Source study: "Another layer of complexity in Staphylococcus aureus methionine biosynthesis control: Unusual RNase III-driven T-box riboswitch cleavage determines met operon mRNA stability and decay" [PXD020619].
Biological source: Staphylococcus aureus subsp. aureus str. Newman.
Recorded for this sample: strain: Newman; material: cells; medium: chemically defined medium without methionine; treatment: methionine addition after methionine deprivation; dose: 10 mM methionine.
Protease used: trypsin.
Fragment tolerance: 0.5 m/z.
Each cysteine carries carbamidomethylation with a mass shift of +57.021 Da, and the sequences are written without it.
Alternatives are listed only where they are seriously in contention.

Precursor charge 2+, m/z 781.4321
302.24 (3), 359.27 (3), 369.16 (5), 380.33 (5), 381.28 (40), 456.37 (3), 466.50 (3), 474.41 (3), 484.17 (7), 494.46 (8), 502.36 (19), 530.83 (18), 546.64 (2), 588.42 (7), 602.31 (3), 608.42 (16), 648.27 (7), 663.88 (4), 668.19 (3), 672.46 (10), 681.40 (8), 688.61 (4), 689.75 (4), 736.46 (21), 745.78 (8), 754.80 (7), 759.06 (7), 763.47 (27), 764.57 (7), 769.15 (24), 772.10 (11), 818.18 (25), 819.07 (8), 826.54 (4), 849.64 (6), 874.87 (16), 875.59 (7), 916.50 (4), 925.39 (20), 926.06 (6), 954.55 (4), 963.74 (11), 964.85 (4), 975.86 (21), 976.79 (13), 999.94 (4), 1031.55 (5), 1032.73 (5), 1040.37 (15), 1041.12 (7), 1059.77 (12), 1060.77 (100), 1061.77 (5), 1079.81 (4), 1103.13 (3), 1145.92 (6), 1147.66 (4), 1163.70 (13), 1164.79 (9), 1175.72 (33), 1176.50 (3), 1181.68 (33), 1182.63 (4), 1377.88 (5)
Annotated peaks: {"y3 +PVR[Label:13C(6)15N(4)]": 381.28, "y4 +I": 494.46, "y5 +N": 608.42, "y6 +Q": 736.46, "y7 +L": 849.64, "y8 +N": 963.74, "y9 +P": 1060.77, "y9^2+": 530.83, "y10 +D": 1175.72, "y10^2+": 588.42, "y12^2+ +SV": 681.40, "b5": 502.36, "b8 +PNL": 826.54, "b9 +Q": 954.55, "b11 +NI": 1181.68, "b13 +PV": 1377.88, "y12-H2O^2+": 672.46, "b11-H2O": 1163.70, "a4": 359.27, "a5": 474.41, "y8 iso1": 964.85, "y9 iso1": 1061.77, "b11-H2O iso1": 1164.79, "b11 iso1": 1182.63}
Peptide call: LSSVDPNLQNIPVR[Label:13C(6)15N(4)], probability 99%
Modifications: a heavy SILAC label on R14 | Calculated mass: 1560.8499 Da | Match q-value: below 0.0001 | Taxon: Staphylococcus aureus | Order not shown by the fragments: L1-S2, S3-V4, P12-V13